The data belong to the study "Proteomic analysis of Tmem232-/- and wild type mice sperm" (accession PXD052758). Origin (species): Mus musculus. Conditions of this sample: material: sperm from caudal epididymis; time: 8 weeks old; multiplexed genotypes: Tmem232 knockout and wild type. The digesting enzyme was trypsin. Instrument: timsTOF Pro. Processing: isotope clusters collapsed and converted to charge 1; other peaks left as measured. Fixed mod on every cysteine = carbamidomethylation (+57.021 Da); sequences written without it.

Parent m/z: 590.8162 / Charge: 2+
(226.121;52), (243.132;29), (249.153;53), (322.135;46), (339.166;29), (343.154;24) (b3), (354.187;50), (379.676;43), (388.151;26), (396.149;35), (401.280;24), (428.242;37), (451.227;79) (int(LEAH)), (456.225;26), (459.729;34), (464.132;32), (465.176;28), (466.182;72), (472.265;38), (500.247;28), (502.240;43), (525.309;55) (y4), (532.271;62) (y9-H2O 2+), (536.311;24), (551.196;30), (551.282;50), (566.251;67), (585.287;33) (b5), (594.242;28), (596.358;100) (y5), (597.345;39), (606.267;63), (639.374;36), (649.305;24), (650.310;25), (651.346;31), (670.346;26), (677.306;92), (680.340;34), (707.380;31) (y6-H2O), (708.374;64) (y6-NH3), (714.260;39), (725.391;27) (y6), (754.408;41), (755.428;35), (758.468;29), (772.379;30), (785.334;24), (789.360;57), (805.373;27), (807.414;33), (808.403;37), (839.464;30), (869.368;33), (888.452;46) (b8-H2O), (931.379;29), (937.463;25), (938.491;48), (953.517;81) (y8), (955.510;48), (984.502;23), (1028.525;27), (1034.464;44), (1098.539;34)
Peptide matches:
1. VQDLEAHLQK 98%
Modifications: none; Formula: C51H85N15O17; Calculated mass: 1179.6248 Da; Precursor mass error: -5.9 ppm; Cleavages seen: 5 of 9; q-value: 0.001; Protein match: Golgin subfamily A member 4 (Golga4, Q91VW5); Protein positions: 799-808; Measured neutral mass: 1179.618 Da